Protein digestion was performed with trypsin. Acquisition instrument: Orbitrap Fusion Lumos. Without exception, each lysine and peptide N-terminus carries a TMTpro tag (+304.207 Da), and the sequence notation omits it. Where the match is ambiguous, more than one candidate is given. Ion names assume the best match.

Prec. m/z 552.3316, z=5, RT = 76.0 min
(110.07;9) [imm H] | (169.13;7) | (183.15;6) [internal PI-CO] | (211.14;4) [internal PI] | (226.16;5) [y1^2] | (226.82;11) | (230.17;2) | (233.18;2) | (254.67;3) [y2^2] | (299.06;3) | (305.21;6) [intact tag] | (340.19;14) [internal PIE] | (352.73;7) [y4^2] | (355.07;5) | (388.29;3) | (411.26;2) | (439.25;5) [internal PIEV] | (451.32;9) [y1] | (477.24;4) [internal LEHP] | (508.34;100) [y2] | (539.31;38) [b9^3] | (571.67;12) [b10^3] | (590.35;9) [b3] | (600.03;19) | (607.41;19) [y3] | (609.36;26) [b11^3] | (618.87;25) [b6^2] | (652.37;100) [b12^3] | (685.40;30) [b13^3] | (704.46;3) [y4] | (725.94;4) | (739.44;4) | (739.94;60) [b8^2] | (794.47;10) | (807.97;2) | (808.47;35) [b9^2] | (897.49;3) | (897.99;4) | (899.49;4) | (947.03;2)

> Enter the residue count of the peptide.
A total of 17 residues.

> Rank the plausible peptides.
GLDVKDLEHPIEVPVGK - 0.99

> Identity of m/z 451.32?
The ion observed at m/z 451.32 is y1. It represents the last residue (K), charge 1+.